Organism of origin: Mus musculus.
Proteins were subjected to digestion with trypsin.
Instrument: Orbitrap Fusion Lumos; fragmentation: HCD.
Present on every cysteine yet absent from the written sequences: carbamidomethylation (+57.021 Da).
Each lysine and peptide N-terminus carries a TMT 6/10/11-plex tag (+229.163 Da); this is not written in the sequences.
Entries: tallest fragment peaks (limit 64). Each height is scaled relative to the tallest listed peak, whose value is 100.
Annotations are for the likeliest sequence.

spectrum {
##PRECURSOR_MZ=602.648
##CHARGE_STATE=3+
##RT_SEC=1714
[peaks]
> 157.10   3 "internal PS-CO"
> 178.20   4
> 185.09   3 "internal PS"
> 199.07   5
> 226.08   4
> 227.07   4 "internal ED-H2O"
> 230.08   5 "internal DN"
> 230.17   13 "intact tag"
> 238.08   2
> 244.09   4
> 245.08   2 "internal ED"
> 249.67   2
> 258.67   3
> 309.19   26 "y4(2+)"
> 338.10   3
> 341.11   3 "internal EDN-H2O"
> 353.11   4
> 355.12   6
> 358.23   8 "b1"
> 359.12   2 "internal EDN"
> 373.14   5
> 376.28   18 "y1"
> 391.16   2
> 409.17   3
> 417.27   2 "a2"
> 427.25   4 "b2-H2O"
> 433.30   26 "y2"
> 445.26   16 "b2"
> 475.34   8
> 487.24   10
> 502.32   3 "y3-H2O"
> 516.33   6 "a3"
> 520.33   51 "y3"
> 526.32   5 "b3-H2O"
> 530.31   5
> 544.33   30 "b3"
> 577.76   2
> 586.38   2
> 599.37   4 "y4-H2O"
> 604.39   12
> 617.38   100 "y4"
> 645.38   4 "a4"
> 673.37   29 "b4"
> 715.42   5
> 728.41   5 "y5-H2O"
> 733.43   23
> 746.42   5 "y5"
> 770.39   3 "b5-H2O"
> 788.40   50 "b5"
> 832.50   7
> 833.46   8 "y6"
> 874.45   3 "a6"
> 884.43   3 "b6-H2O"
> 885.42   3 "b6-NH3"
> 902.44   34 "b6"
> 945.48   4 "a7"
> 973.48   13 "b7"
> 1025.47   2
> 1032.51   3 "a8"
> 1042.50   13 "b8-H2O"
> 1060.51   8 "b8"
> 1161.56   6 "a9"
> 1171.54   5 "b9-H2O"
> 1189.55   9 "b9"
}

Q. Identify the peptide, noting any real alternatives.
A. QSVEDNASEPSGK
Estimated confidence: confident

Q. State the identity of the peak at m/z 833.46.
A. Identity of m/z 833.46: y6 - the last 6 residues (SEPSGK), charge 1+.